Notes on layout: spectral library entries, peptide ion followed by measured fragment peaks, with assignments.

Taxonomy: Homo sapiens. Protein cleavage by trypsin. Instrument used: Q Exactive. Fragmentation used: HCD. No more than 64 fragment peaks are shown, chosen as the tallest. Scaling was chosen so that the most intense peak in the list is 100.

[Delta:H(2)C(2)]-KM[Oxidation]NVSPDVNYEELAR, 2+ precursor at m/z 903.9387
(101.072,5%)
(110.071,7%)
(110.097,10%)
(114.266,5%)
(127.123,36%) "a1"
(136.076,5%) "imm(Y)"
(144.077,6%)
(155.118,53%) "b1"
(171.077,5%)
(175.119,24%) "y1"
(182.564,5%)
(216.097,8%)
(220.145,6%)
(221.128,5%)
(238.155,18%) "b2-CH4SO"
(335.170,6%)
(352.201,6%) "b3-CH4SO"
(359.241,8%) "y3"
(399.169,6%) "b3-NH3"
(406.244,7%)
(423.271,20%)
(434.239,21%)
(451.266,27%) "b4-CH4SO"
(510.303,6%)
(515.265,21%) "b4"
(521.271,7%)
(538.302,10%) "b5-CH4SO"
(602.299,7%) "b5"
(667.790,8%)
(699.786,28%)
(731.788,19%)
(732.287,24%)
(756.343,7%)
(758.357,7%)
(840.907,7%)
(863.421,18%)
(863.923,42%)
(871.938,51%) "precursor-CH4SO^2"
(872.440,100%) "precursor-CH4SO^2 M+1"
(894.438,9%) "y7"
(895.421,22%) "precursor-NH3^2"
(993.510,37%) "y8"
(994.484,17%)
(1205.582,79%) "y10"
(1206.580,82%) "y10 M+1"
(1292.611,78%) "y11"
(1293.612,78%) "y11 M+1"
(1391.677,8%) "y12"
(1392.688,10%) "y12 M+1"
(1505.700,28%)
(1588.752,8%) "y14-CH4SO"
(1589.744,19%)
Certainty: 0.90

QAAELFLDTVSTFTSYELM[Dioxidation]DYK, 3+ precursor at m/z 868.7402
(102.056,7%) "imm(E)"
(120.081,100%) "imm(F)"
(129.102,7%) "y1-H2O"
(130.087,8%) "y1-NH3"
(136.076,21%) "imm(Y)"
(147.113,15%) "y1"
(171.077,8%) "internal ST-H2O"
(172.108,14%) "a2"
(189.087,7%) "internal ST"
(199.072,13%) "internal DT-H2O"
(200.104,17%) "b2"
(201.087,21%) "internal AE"
(217.082,6%) "internal DT"
(221.129,14%)
(233.165,14%) "internal LF-CO"
(237.087,22%)
(254.114,8%) "b3-NH3"
(261.159,12%) "internal LF"
(270.145,7%)
(271.141,7%) "b3"
(298.140,7%)
(310.178,30%) "y2"
(312.154,14%)
(318.144,6%)
(372.156,7%)
(382.172,6%) "b4-H2O"
(383.155,27%) "b4-NH3"
(387.215,6%)
(392.148,7%) "internal LM[Dioxidation]D"
(400.148,59%)
(418.163,34%)
(425.204,15%) "y3"
(480.316,7%)
(486.751,7%)
(495.254,20%) "b5-H2O"
(496.241,30%) "b5-NH3"
(513.270,14%) "b5"
(535.782,12%)
(561.294,6%)
(565.229,25%)
(588.234,29%) "y4"
(642.328,13%) "b6-H2O"
(643.310,22%) "b6-NH3"
(660.337,32%) "b6"
(701.314,27%) "y5"
(731.396,14%)
(773.421,15%) "b7"
(830.361,26%) "y6"
(844.467,12%)
(870.435,8%) "b8-H2O"
(888.441,7%) "b8"
(971.483,21%) "b9-H2O"
(972.473,7%) "b9-NH3"
(989.495,6%) "b9"
(993.424,21%) "y7"
(994.414,16%)
(1040.598,51%)
(1080.456,29%) "y8"
(1181.501,36%) "y9"
(1183.490,12%)
(1328.561,16%)
(1429.620,6%) "y11"
(1516.663,7%) "y12"
(1517.629,15%)
Certainty: 0.90